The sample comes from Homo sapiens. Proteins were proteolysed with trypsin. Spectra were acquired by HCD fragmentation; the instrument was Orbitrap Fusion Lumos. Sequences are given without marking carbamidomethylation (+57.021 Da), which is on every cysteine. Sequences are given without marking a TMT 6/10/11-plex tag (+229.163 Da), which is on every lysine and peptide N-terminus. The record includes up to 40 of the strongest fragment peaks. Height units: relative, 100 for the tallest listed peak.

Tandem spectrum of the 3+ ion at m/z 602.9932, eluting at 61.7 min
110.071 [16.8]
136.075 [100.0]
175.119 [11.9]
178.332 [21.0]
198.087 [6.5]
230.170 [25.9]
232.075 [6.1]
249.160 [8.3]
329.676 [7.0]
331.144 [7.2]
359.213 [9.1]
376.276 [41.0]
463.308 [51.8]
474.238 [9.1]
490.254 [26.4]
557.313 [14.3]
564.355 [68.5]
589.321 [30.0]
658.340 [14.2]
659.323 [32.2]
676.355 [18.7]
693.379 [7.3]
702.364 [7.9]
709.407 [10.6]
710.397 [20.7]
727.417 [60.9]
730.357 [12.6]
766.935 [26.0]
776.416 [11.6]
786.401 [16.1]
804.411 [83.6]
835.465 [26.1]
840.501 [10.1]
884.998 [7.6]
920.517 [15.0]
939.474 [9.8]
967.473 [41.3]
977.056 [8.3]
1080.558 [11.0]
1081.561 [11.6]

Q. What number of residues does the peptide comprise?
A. Residues: 11.

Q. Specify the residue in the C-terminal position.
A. Lysine [K].

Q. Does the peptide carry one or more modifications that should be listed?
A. No, none.

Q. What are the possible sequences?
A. EMVSQYLYTSK 99%

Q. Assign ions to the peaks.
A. 136.075 imm(Y) | 804.411 b_5 | 564.355 y_3 | 727.417 y_4 | 463.308 y_2 | 967.473 b_6 | 376.276 y_1 | 589.321 b_3 | 490.254 b_2 | 230.170 tag ion | 710.397 y_4-NH3 | 676.355 b_4 | 786.401 b_5-H2O | 557.313 y_7-H2O++ | 658.340 b_4-H2O | 776.416 a_5 | 1081.561 b_7 isotope | 1080.558 b_7 | 709.407 y_4-H2O | 840.501 y_5 | 939.474 a_6 | 359.213 b_1